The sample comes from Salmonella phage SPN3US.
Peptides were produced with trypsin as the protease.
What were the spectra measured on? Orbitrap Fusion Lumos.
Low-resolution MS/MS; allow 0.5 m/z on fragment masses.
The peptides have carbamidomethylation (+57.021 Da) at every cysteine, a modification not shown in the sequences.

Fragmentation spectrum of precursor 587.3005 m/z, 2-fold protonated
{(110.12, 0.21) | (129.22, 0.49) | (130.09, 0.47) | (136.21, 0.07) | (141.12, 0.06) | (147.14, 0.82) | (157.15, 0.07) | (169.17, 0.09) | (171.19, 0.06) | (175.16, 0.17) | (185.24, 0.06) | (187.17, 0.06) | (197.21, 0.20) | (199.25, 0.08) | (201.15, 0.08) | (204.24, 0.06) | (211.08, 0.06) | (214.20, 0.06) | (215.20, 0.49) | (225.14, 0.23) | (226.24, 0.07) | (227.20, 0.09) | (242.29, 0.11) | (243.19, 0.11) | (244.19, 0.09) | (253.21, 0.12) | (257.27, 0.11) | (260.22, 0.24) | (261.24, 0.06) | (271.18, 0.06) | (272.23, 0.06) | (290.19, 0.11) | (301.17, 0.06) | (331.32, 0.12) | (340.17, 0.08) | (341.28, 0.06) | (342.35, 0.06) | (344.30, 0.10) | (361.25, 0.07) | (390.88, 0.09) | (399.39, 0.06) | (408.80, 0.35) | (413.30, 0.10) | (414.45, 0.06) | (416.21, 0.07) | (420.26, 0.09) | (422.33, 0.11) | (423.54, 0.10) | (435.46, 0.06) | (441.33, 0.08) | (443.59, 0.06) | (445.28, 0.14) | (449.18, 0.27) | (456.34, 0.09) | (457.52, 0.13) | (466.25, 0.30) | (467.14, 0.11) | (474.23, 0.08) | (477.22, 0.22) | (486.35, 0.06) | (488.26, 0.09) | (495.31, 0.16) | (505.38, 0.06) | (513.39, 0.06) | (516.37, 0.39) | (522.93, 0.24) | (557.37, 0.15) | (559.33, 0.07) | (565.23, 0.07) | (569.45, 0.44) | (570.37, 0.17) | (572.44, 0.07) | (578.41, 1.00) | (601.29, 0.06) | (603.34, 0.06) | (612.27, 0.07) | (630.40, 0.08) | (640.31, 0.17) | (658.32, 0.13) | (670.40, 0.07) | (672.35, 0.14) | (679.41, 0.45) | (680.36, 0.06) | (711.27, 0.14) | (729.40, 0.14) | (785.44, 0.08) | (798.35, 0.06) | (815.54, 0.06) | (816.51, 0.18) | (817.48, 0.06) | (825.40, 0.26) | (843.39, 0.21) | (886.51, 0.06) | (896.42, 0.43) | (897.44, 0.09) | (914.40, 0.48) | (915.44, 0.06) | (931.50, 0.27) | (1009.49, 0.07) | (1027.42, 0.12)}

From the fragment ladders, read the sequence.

Precursor neutral mass is 1172.586 Da (m/z 587.3005, charge state 2+).

y ions, from the C-terminus, starting at water plus a proton (19.018):
y1 147.14: +128.12 = K/Q
y2 260.22: +113.08 = L/I
y3 331.32: +71.10 = A
y4 445.28: +113.96 = N
y5 516.37: +71.09 = A
y6 679.41: +163.04 = Y
y7 816.51: +137.10 = H
y8 931.50: +114.99 = D
Final y -> MH+: 242.09 = maybe E + L/I, or K/Q + N; order not shown

Here is the b series, read from the N-terminus and starting from a proton (1.007):
b2 243.19: +242.18 = maybe E + L/I, or K/Q + N; order not shown
b4 495.31: +252.12 = maybe D + H; order not shown
b5 658.32: +163.01 = Y
b6 729.40: +71.08 = A
b7 843.39: +113.99 = N
b8 914.40: +71.01 = A
b9 1027.42: +113.02 = L/I
End of the b ladder to MH+ - H2O: 128.16 = K/Q

Reading, N- to C-terminus: (242.18 Da)DHYANAL(K/Q) (unresolved stretches are given as masses). Each L may be isoleucine.

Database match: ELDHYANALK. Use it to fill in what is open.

Gap 242.18 -> EL (242.127)
Calculated mass 1172.583 Da; observed 1172.586 Da.

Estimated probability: 0.99
What each peak is:
- p-H2O²⁺, 578.41
- y1, 147.14
- y1-H2O, 129.22
- a2, 215.20
- b8, 914.40
- y6, 679.41
- b8-H2O, 896.42
- y5, 516.37
- y7²⁺, 408.80
- y8²⁺, 466.25
- y8, 931.50
- b7-H2O, 825.40
- y9²⁺, 522.93
- y2, 260.22
- b2-H2O, 225.14
- b4-H2O, 477.22
- b7, 843.39
- immonium H, 110.12
- y7, 816.51
- b5-H2O, 640.31
- b4, 495.31
- b6, 729.40
- b6-H2O, 711.27
- y4, 445.28
- b5, 658.32
- b9, 1027.42
- y3, 331.32
- b2, 243.19
- y2-H2O, 242.29
- b7²⁺, 422.33
- b3-H2O, 340.17
- b9-H2O, 1009.49
- immonium Y, 136.21
- y6+i, 680.36
- y7+i, 817.48
- b8+i, 915.44